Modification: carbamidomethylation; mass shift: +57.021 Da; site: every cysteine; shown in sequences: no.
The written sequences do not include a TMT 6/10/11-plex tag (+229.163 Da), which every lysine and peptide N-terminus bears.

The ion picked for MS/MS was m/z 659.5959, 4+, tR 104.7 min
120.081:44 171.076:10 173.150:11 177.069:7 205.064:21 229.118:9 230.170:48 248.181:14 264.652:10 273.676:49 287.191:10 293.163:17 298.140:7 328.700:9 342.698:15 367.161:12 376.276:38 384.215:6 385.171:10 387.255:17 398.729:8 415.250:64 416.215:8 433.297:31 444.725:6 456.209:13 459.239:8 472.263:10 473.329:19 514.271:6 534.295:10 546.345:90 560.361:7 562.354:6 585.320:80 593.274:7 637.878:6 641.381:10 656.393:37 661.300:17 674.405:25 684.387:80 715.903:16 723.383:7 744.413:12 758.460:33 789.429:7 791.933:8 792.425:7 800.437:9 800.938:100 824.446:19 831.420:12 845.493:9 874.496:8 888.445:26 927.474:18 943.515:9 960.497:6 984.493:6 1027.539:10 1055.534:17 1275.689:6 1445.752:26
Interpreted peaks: [(376.276, "y1"), (433.297, "y2"), (546.345, "y3"), (273.676, "y3 2+"), (674.405, "y5"), (789.429, "y6"), (960.497, "y8"), (715.903, "y10 2+"), (744.413, "y11 2+"), (800.938, "y12 2+"), (534.295, "y12 3+"), (287.191, "b1"), (415.250, "b2"), (585.320, "b4"), (684.387, "b5"), (831.420, "b6"), (888.445, "b7"), (791.933, "y12-H2O 2+"), (792.425, "y12-NH3 2+"), (824.446, "b7-CH4SO"), (387.255, "a2"), (656.393, "a5"), (171.076, "int P[+15.9949]G"), (177.069, "int M[+15.9949]G-CO"), (205.064, "int M[+15.9949]G"), (641.381, "int P[+15.9949]GP[+15.9949]K"), (120.081, "F immonium"), (230.170, "cleaved tag")]
Putative IDs:
- GQP[+15.9949]GVM[+15.9949]GFP[+15.9949]GP[+15.9949]KGNDGAP[+15.9949]GK | moderate, 75%

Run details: The sample was taken from Homo sapiens. Sample conditions: material: lung tissue; clinical group: never-smoker lung adenocarcinoma without EGFR or ALK alteration; extract: tryptic peptides, high-pH reversed-phase fraction, global proteome; fraction: 22. The protein sample was treated with trypsin for digestion. Acquired on Q Exactive with HCD.